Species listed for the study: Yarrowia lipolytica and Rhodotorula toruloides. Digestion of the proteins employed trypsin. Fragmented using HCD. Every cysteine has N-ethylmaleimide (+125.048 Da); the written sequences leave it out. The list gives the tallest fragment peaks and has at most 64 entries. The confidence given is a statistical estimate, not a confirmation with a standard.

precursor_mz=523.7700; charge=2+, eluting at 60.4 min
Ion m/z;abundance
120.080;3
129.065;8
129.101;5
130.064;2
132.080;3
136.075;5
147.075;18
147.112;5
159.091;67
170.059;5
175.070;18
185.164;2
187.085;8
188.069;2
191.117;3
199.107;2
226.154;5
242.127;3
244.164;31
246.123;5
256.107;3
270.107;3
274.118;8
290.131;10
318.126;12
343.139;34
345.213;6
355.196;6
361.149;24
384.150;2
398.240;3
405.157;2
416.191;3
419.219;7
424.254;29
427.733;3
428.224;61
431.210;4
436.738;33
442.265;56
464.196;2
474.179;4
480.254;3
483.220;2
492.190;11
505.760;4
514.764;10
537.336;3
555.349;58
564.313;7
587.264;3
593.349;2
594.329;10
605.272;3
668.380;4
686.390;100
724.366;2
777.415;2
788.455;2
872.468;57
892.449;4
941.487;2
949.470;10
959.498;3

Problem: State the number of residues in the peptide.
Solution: 9 residues.

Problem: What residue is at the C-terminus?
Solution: Lysine, written K.

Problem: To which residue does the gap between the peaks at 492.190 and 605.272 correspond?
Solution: They sit 113.082 apart, and that matches leucine or isoleucine (L/I) (residue mass 113.084).

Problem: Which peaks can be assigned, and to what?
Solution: y1-H2O = 129.10, a2 = 147.08, y1 = 147.11, immonium W = 159.09, b2 = 175.07, internal PT = 199.11, y2-H2O = 226.15, y2 = 244.16, internal SW-CO = 246.12, internal SW-H2O = 256.11, internal SW = 274.12, internal WM-CO = 290.13, internal WM = 318.13, b3-H2O = 343.14, y3 = 345.21, b3 = 361.15, internal SWM = 405.16, y4-H2O = 424.25, y7-H2O++ = 427.73, y7-NH3++ = 428.22, internal WMI = 431.21, y7++ = 436.74, y4 = 442.27, a4 = 464.20, b4-H2O = 474.18, y8++ = 480.25, b4 = 492.19, precursor-H2O++ = 514.76, y5-H2O = 537.34, y5 = 555.35, b5-H2O = 587.26, b5 = 605.27, y6-H2O = 668.38, y6 = 686.39, y7 = 872.47, y8-H2O = 941.49, y8 = 959.50

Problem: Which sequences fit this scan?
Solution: SSWMIPTPK
Match probability: 99%

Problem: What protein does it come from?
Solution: Very-long-chain 3-oxoacyl-CoA reductase (AAT19DRAFT_16695, A0A2T0A433, Rhodotorula toruloides), residues 264 to 272; it is shared, with other genes numbering 3.